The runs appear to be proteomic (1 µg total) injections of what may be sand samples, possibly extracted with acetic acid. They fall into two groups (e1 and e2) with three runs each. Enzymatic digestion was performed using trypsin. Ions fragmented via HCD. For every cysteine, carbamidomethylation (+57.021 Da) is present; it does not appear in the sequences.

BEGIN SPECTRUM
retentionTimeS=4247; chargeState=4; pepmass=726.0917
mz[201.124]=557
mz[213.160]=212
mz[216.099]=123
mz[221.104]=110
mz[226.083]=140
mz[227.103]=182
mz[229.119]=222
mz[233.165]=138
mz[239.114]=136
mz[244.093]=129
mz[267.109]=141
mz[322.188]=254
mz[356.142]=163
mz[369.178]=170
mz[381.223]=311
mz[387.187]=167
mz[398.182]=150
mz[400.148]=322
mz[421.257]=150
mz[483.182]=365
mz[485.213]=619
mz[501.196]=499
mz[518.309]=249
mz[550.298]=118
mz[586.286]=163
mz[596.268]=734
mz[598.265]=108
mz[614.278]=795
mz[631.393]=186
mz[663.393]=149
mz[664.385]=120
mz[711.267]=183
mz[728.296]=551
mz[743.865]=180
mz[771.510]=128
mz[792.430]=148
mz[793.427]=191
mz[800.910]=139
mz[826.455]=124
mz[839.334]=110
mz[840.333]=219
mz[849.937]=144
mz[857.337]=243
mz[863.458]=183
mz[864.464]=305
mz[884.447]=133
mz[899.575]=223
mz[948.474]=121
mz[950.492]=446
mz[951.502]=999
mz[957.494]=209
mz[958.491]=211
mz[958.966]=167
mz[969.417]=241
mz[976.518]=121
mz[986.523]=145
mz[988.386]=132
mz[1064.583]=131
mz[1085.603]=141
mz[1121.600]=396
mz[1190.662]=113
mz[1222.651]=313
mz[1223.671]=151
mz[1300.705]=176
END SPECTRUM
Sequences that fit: {"MMHTIPEEPVLAHIVSQMENESNQH": 0.90}
Molecular formula: C122H193N35O41S3 | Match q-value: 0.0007 | Stretches of unproven order: M1-H3, P6-E8, P9-H13, I14-V15, S16-Q17, N20-E21, N23-H25
Peak assignments:
mz,ion
267.109,y2-NH3
322.188,internal LAH
356.142,y6-NH3²⁺
398.182,y3
400.148,b3
421.257,internal VLAH
483.182,b4-H2O
485.213,y4
501.196,b4
518.309,internal PVLAH
586.286,a5
596.268,b5-H2O
614.278,b5
631.393,internal PVLAHI
711.267,y6-NH3
728.296,y6
743.865,b13²⁺
839.334,y7-H2O
849.937,b15²⁺
857.337,y7
884.447,b16-H2O²⁺
948.474,b17-H2O²⁺
957.494,b17²⁺
969.417,b8
988.386,y8